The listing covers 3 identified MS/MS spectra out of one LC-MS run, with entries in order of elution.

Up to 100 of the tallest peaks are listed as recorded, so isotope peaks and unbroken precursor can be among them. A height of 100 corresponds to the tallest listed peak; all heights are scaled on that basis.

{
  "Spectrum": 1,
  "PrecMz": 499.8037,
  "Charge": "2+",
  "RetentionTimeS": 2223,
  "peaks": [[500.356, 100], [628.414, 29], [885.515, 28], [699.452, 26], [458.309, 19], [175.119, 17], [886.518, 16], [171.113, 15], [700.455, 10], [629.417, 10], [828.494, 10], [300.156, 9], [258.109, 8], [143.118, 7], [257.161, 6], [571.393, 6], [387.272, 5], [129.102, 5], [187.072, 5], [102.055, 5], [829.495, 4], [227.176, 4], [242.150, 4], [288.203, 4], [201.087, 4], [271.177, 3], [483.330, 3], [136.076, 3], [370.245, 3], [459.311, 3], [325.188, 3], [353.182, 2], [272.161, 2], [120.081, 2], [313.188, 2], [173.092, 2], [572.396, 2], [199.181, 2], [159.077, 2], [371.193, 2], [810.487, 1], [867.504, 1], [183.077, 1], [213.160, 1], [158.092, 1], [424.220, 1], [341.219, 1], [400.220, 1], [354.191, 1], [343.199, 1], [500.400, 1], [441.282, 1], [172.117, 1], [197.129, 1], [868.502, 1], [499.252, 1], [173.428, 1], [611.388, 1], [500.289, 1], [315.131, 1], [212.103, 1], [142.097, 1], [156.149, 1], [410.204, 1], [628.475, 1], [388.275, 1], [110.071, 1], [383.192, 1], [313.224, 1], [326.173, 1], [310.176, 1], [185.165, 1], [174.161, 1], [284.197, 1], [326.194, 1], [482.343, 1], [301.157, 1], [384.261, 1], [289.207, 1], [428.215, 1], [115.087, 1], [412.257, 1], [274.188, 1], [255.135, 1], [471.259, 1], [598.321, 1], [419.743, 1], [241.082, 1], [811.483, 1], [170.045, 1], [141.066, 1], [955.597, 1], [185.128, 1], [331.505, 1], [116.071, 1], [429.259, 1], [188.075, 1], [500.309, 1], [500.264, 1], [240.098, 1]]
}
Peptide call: LGEAGLAVLR
Confidence in the match: very strong, 99%
Alternatives: none
Bond coverage: 9 of 9 | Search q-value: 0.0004 | Taxon: Beta vulgaris | Stretches of unproven order: none
Annotated peaks: imm E (102.055) | a2 (143.118) | y1-NH3 (158.092) | internal GE-CO (159.077) | b2 (171.113) | b2 iso1 (172.117) | internal EA-CO (173.092) | y1 (175.119) | internal EA-H2O (183.077) | internal LA (185.128) | internal VL-CO (185.165) | internal GE (187.072) | internal GE iso1 (188.075) | internal EA (201.087) | internal VL (213.160) | internal GEA-H2O (240.098) | internal AGL (242.150) | internal GEA (258.109) | y2-NH3 (271.177) | a3 (272.161) | internal LAV (284.197) | y2 (288.203) | y2 iso1 (289.207) | b3 (300.156) | b3 iso1 (301.157) | internal AGLA (313.188) | internal GEAG (315.131) | internal GLAV (341.219) | a4 (343.199) | b4-H2O (353.182) | y3-NH3 (370.245) | b4 (371.193) | y3 (387.272) | y3 iso1 (388.275) | a5 (400.220) | b5-H2O (410.204) | b5 (428.215) | y4-NH3 (441.282) | y4 (458.309) | y4 iso1 (459.311) | y5 (571.393) | y5 iso1 (572.396) | y6-NH3 (611.388) | y6 (628.414) | y6 iso1 (629.417) | y7 (699.452) | y7 iso1 (700.455) | y8-H2O (810.487) | y8-H2O iso1 (811.483) | y8 (828.494) | y8 iso1 (829.495) | y9-H2O (867.504) | y9-H2O iso1 (868.502) | y9 (885.515) | y9 iso1 (886.518)

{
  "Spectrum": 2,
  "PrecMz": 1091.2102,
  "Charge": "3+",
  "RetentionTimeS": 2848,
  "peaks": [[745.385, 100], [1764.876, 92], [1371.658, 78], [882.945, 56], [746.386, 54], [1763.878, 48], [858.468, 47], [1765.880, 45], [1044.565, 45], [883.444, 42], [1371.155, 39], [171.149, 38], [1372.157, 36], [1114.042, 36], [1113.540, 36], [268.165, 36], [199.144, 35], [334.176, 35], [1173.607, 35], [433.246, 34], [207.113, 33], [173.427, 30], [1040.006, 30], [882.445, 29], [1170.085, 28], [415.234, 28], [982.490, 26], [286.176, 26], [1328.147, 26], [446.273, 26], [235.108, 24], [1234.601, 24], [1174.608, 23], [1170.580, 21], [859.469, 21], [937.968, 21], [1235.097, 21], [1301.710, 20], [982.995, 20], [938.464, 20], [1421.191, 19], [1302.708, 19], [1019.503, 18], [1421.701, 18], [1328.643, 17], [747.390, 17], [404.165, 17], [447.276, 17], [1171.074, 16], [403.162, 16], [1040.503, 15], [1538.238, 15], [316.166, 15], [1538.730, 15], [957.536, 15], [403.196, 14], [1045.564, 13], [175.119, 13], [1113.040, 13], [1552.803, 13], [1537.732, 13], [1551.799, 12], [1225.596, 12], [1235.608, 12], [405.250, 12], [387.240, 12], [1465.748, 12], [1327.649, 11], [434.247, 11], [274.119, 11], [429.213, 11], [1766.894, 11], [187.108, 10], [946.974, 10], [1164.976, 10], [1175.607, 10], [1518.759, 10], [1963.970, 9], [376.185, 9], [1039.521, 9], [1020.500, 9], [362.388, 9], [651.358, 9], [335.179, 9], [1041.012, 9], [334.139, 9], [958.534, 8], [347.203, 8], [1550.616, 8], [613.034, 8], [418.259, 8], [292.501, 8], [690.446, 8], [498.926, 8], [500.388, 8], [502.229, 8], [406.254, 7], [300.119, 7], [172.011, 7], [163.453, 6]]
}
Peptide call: VVSFVSWELFDAQPDSYKESVLPSDVTAR
Confidence in the match: very strong, 99%
Alternatives: none
Bond coverage: 15 of 28 | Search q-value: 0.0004 | Taxon: Beta vulgaris | Stretches of unproven order: V5-L9, F10-Q13, P14-D15, S16-Y17, P23-D25, T27-A28
Annotated peaks: a2 (171.149) | y1 (175.119) | internal VS (187.108) | b2 (199.144) | internal SF-CO (207.113) | internal SF (235.108) | b3-H2O (268.165) | internal SW (274.119) | b3 (286.176) | internal PDS (300.119) | internal VSF-H2O (316.166) | internal FDA (334.139) | internal VSF (334.176) | internal VSF iso1 (335.179) | y3 (347.203) | internal LFD (376.185) | internal SWE (403.162) | a4 (405.250) | b4-H2O (415.234) | internal WEL (429.213) | b4 (433.246) | b4 iso1 (434.247) | y4 (446.273) | internal VSWE (502.229) | y12++ (651.358) | y7 (745.385) | y7 iso1 (746.386) | y7 iso2 (747.390) | y8 (858.468) | y8 iso1 (859.469) | y16++ (882.445) | y16++ iso1 (882.945) | y16++ iso2 (883.444) | y17-NH3++ (937.968) | y17-NH3++ iso1 (938.464) | y9 (957.536) | y9 iso1 (958.534) | y10 (1044.565) | y10 iso1 (1045.564) | y20++ (1113.040) | y11 (1173.607) | y11 iso1 (1174.608) | y11 iso2 (1175.607) | y22-NH3++ (1225.596) | y12 (1301.710) | y12 iso1 (1302.708) | y14 (1551.799) | y14 iso1 (1552.803) | y16 (1763.878) | y16 iso1 (1764.876) | y16 iso2 (1765.880) | y16 iso3 (1766.894)

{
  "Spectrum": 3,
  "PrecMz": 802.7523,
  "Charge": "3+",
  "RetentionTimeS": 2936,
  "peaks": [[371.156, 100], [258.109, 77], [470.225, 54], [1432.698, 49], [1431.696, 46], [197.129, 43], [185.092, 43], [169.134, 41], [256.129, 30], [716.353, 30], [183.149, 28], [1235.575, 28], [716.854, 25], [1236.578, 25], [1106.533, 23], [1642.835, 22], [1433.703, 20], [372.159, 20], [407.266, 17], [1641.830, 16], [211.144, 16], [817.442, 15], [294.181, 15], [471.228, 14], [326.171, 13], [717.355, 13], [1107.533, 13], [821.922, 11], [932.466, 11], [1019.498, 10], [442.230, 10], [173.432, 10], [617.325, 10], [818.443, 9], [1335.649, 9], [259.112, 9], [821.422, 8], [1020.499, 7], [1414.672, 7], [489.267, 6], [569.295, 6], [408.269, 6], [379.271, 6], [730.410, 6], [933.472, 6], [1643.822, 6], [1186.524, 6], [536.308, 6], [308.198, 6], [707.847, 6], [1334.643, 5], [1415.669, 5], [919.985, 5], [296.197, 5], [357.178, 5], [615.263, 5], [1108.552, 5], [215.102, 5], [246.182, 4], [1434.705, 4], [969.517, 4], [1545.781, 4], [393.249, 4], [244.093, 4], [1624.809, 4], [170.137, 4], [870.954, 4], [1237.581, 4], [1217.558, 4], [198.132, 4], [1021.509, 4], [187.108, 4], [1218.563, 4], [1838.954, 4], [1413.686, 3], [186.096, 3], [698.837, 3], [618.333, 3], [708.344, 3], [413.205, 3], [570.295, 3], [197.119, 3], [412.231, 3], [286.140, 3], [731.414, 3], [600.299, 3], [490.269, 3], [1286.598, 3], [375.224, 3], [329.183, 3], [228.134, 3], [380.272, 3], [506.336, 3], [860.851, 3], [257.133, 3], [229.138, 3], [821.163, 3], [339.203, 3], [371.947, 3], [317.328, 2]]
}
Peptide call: [Acetyl]-AAADVVPVPLPVESSDSLQNEVK
Confidence in the match: very strong, 99%
Alternatives: none
Bond coverage: 19 of 22 | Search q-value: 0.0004 | Taxon: Beta vulgaris | Stretches of unproven order: A1-A2, P9-L10, V22-K23
Annotated peaks: internal VP-CO (169.134) | internal VP-CO iso1 (170.137) | internal PL-CO (183.149) | b2 (185.092) | b2 iso1 (186.096) | internal DV-CO (187.108) | internal VP (197.129) | internal VP iso1 (198.132) | internal PL (211.144) | internal DV (215.102) | a3 (228.134) | internal NE (244.093) | y2 (246.182) | b3 (256.129) | b3 iso1 (257.133) | internal AAD (258.109) | internal AAD iso1 (259.112) | internal ADV (286.140) | internal PVP (294.181) | internal VVP (296.197) | internal PLP (308.198) | internal PVE (326.171) | internal SLQ (329.183) | internal AADV (357.178) | b4 (371.156) | b4 iso1 (372.159) | y3 (375.224) | internal VPVP (393.249) | internal PVPL (407.266) | internal PVPL iso1 (408.269) | internal PVES (413.205) | a5 (442.230) | b5 (470.225) | b5 iso1 (471.228) | y4 (489.267) | y4 iso1 (490.269) | internal PLPVE (536.308) | b6 (569.295) | b6 iso1 (570.295) | y5-NH3 (600.299) | internal PVESSD (615.263) | y5 (617.325) | y5 iso1 (618.333) | y13++ (716.353) | y13++ iso1 (716.854) | y13++ iso2 (717.355) | y6 (730.410) | y6 iso1 (731.414) | y7 (817.442) | y7 iso1 (818.443) | y15++ (821.422) | y15++ iso1 (821.922) | y16++ (870.954) | y8 (932.466) | y8 iso1 (933.472) | y9 (1019.498) | y9 iso1 (1020.499) | y9 iso2 (1021.509) | y10 (1106.533) | y10 iso1 (1107.533) | y11-H2O (1217.558) | y11-H2O iso1 (1218.563) | y11 (1235.575) | y11 iso1 (1236.578) | y11 iso2 (1237.581) | y12 (1334.643) | y13-H2O (1413.686) | y13-NH3 (1414.672) | y13-NH3 iso1 (1415.669) | y13 (1431.696) | y13 iso1 (1432.698) | y13 iso2 (1433.703) | y13 iso3 (1434.705) | y15-NH3 (1624.809) | y15 (1641.830) | y15 iso1 (1642.835)

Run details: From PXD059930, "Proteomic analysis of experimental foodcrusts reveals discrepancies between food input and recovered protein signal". Digested with trypsin. Run on Orbitrap Fusion, fragmented with HCD.